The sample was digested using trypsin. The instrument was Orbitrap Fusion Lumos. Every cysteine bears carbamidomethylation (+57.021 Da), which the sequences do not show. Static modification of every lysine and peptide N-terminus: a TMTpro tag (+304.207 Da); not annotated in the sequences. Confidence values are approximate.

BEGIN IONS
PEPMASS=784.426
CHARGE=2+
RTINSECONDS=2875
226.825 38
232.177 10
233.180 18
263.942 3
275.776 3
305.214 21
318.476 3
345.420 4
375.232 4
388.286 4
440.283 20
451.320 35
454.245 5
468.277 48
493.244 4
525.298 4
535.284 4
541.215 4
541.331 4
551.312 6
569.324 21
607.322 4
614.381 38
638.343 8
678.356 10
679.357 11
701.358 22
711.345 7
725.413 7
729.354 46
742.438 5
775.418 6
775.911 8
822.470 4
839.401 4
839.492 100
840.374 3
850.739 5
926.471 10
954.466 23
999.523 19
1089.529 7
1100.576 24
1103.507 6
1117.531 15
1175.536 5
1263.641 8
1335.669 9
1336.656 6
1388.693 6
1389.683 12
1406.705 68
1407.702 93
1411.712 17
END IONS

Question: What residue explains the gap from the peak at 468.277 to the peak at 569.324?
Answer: The difference is 101.047, which corresponds to threonine (T), residue mass 101.048.

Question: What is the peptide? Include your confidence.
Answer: YTCPQYK - high

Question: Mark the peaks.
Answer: y4 at 839.492; b1 at 468.277; b3 at 729.354; y2 at 614.381; y1 at 451.320; y6 at 1100.576; b5 at 954.466; a3 at 701.358; b2 at 569.324; tag ion at 305.214; a1 at 440.283; y5 at 999.523; b6 at 1117.531; a5 at 926.471; prec-NH3++ at 775.911; a6 at 1089.529; b3-H2O at 711.345; y3-NH3 at 725.413; b2-H2O at 551.312; prec-H2O++ at 775.418; y3 at 742.438; y4-NH3 at 822.470; a2 at 541.331

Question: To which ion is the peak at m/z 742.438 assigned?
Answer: What appears at m/z 742.438 is y3, namely the last 3 residues (QYK), charge 1+.